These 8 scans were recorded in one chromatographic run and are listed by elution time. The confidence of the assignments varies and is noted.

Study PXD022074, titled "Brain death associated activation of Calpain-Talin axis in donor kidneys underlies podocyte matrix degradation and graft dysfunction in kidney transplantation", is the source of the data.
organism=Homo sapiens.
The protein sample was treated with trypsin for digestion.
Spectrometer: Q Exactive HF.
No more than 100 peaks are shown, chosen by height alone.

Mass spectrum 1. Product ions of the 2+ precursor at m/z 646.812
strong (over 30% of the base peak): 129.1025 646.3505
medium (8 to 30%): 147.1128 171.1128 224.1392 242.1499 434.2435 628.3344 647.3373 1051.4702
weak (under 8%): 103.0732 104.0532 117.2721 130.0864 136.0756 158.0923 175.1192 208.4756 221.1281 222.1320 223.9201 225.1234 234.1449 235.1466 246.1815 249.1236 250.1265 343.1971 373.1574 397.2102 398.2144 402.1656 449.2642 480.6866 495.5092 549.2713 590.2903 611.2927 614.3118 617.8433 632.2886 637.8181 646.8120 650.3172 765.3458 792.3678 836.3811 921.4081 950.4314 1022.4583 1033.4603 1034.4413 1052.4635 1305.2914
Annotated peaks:
- imm M, 104.0532
- y1-H2O+, 129.1025
- y1-NH3+, 130.0864
- y1+, 147.1128
- b2-H2O+, 224.1392
- b2-NH3+, 225.1234
- b2+, 242.1499
- y2+, 246.1815
- b3+, 343.1971
- y4+, 434.2435
- y5+, 549.2713
- y11++, 590.2903
- prec++, 646.8120
- y6+, 650.3172
- y7+, 765.3458
- y8+, 836.3811
- y9+, 950.4314
- y10-H2O+, 1033.4603
- y10-NH3+, 1034.4413
- y10+, 1051.4702
Assignment: (+42.01)-AKTNADTDGMVK (50%); alternatively AK(+42.01)TNADTDGMVK (40%)
The peaks do not settle the modification site.

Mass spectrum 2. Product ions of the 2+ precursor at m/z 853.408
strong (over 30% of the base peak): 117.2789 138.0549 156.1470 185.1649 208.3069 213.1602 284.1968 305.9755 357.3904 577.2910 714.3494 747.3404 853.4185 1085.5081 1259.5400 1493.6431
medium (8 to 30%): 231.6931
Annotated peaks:
- a2+, 185.1649
- b2+, 213.1602
- b3+, 284.1968
- y5+, 577.2910
- y6+, 714.3494
- y13++, 747.3404
- y9+, 1085.5081
- y11+, 1259.5400
- y13+, 1493.6431
Assignment: LVAYSSD(+57.02)QAHSSVER (35%)

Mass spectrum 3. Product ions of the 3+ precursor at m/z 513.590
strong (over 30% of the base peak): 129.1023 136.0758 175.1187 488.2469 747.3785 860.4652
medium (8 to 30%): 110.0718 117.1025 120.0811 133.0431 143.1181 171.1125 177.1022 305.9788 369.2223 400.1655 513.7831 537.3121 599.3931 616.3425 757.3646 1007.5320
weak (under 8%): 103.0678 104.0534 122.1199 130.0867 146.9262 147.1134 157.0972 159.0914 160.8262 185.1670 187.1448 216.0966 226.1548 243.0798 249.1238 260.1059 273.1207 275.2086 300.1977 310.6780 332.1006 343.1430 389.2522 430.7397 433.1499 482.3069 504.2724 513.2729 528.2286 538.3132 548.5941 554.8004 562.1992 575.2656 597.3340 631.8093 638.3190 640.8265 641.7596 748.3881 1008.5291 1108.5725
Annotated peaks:
- imm M, 104.0534
- imm F, 120.0811
- imm C(cam), 133.0431
- y1+, 175.1187
- b2+, 260.1059
- internal-GNT, 273.1207
- internal-C(+57.02)GN, 332.1006
- y7++, 430.7397
- internal-C(+57.02)GNT, 433.1499
- y4+, 488.2469
- y8++, 504.2724
- y9++, 554.8004
- y5+, 616.3425
- y11-NH3++, 631.8093
- y6+, 747.3785
- y6+ 13C, 748.3881
- y7+, 860.4652
- y8+, 1007.5320
- y8+ 13C, 1008.5291
- y9+, 1108.5725
Assignment: VC(+57.02)GNTFLMKPSER (99%)
Share of listed intensity explained: 40%

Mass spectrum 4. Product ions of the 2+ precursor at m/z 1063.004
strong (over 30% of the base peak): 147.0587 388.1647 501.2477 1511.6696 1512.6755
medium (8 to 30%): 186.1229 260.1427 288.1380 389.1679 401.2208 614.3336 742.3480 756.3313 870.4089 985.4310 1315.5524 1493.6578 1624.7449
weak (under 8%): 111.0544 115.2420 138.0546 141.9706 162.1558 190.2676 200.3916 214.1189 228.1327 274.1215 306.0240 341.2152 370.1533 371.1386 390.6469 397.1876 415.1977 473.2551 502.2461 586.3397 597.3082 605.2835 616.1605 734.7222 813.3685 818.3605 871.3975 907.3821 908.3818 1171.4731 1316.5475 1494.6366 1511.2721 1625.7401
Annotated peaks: no ion series assigned
Assignment: no reliable match

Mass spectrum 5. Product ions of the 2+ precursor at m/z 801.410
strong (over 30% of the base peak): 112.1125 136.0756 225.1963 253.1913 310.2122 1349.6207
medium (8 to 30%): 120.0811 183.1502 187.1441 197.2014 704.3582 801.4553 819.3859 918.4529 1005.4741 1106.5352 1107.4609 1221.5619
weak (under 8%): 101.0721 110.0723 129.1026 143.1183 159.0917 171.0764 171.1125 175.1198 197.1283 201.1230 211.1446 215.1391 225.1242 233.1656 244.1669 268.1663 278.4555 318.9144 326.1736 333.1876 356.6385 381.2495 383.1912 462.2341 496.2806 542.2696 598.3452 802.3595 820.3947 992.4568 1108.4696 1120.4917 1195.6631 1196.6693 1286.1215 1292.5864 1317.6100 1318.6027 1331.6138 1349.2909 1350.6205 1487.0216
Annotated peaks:
- a1+, 112.1125
- internal-LG-CO, 143.1183
- internal-LG, 171.1125
- y1+, 175.1198
- a2+, 225.1963
- b2+, 253.1913
- b3+, 310.2122
- y3+, 333.1876
- b4+, 381.2495
- y4+, 462.2341
- b5+, 496.2806
- y6+, 704.3582
- y7+, 819.3859
- y7+ 13C, 820.3947
- y8+, 918.4529
- y10+, 1106.5352
- y11+, 1221.5619
- y12+, 1292.5864
- y13-H2O+, 1331.6138
- y13+, 1349.6207
- y13+ 13C, 1350.6205
Assignment: (+26.02)-ILGADTSVDLEETGR (75%)

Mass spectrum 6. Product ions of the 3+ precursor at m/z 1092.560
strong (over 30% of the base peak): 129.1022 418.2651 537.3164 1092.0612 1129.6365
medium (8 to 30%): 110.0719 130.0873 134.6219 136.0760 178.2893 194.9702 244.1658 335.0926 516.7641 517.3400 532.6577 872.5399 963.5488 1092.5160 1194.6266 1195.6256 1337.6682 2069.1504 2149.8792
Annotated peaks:
- imm H, 110.0719
- y1-H2O+, 129.1022
- y1-NH3+, 130.0873
- y4+, 418.2651
- y5+, 517.3400
- y8+, 872.5399
- y10+, 1129.6365
- b11+, 1194.6266
- b11+ 13C, 1195.6256
Assignment: TKQFAPIHAEAPEFMEMSVEQEILVTGIK isolated at M+2 (60%)

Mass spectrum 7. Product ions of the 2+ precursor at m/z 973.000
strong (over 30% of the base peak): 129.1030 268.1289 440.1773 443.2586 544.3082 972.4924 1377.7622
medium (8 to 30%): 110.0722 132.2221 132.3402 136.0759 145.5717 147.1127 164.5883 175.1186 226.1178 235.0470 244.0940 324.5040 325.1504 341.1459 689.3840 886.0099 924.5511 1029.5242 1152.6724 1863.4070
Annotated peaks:
- y1-H2O+, 129.1030
- y1+, 147.1127
- internal-QP, 226.1178
- internal-DQ, 244.0940
- b3+, 268.1289
- b4+, 325.1504
- internal-DQP, 341.1459
- b5+, 440.1773
- y4+, 443.2586
- y5+, 544.3082
- y14++, 689.3840
- y9+, 924.5511
- y14+, 1377.7622
Assignment: VN(-17.03)AGDQPGADLGPLITPQAK (40%)

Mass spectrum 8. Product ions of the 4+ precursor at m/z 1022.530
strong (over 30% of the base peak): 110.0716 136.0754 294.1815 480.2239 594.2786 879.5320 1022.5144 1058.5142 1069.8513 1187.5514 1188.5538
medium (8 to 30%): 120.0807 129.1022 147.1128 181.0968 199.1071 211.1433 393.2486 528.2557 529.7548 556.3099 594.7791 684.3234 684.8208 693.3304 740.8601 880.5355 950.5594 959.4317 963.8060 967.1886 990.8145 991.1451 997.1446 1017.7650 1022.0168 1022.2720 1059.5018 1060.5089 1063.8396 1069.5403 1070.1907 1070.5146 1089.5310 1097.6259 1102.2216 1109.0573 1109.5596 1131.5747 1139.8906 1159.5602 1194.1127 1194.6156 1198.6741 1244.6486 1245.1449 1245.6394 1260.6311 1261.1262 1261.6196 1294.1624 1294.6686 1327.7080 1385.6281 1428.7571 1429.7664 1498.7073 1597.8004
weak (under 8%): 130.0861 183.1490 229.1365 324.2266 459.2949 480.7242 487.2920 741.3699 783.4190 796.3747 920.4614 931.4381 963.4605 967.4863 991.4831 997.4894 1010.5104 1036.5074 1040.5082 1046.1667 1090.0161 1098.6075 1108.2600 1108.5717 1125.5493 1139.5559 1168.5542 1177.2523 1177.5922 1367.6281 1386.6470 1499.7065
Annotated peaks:
- imm H, 110.0716
- imm F, 120.0807
- y1-H2O+, 129.1022
- y1-NH3+, 130.0861
- imm Y, 136.0754
- y1+, 147.1128
- y2+, 294.1815
- internal-PIL, 324.2266
- y3+, 393.2486
- y4+, 556.3099
- b6+, 684.3234
- y13++, 783.4190
- y7+, 879.5320
- y7+ 13C, 880.5355
- y8+, 950.5594
- prec++++, 1022.5144
- y9+, 1097.6259
- y20++, 1109.0573
- y20++ 13C, 1109.5596
- y22++, 1194.1127
- y22++ 13C, 1194.6156
- y10+, 1198.6741
- y23++, 1244.6486
- y23++ 13C, 1245.1449
- y23++ 13C2, 1245.6394
- y24++, 1294.1624
- y24++ 13C, 1294.6686
- y11+, 1327.7080
- y12+, 1428.7571
- y12+ 13C, 1429.7664
Assignment: (+27.99)-VMDRPGNYVEPTIVTGLGHDASIAHTETFAPILYVFK (75%)